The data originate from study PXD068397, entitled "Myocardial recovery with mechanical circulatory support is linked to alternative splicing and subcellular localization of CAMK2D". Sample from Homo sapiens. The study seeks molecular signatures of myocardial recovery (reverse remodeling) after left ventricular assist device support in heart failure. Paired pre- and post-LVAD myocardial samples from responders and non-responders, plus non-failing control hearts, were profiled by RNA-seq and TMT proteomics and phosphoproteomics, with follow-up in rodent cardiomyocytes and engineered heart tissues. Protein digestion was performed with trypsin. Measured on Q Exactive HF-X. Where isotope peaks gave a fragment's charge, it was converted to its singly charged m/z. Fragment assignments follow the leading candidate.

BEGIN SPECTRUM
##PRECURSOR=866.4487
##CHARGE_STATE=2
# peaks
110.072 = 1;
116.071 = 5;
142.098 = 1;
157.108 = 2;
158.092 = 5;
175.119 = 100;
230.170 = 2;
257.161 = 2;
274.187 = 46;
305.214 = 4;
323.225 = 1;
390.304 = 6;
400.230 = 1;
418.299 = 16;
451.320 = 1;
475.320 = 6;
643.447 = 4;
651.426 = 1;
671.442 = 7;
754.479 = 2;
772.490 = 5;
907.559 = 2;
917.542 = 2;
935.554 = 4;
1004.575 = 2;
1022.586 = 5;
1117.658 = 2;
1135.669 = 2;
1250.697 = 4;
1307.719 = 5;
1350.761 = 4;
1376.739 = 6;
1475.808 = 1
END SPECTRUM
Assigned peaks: 175.119 = y1 +R | 274.187 = y2 +V | 418.299 = b1 +(+304.21)-I | 475.320 = b2 +G | 671.442 = b4 +PV | 772.490 = b5 +T | 935.554 = b6 +Y | 1022.586 = b7 +S | 1135.669 = b8 +I | 1250.697 = b9 +D | 1307.719 = b10 +G | 157.108 = y1-H2O | 158.092 = y1-NH3 | 257.161 = y2-NH3 | 754.479 = b5-H2O | 917.542 = b6-H2O | 1004.575 = b7-H2O | 1117.658 = b8-H2O | 390.304 = a1 | 643.447 = a4 | 907.559 = a6 | 305.214 = cleaved tag
ID: (+304.21)-IGPVTYSIDGC(+47.98)VR [highly likely, 90%]
Modified residues: a TMTpro tag on the N-terminus and trioxidation on C11; Chemical formula: C68[13C]7H123N17[15N]2O25S; Calculated monoisotopic mass: 1730.8834 Da; Precursor error: -0.3 ppm; Matched intensity: 90%; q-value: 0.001; Protein match: Laminin subunit alpha-2 (LAMA2, P24043); Position in protein: 2899-2911; Residues whose order the peaks leave open: P3-V4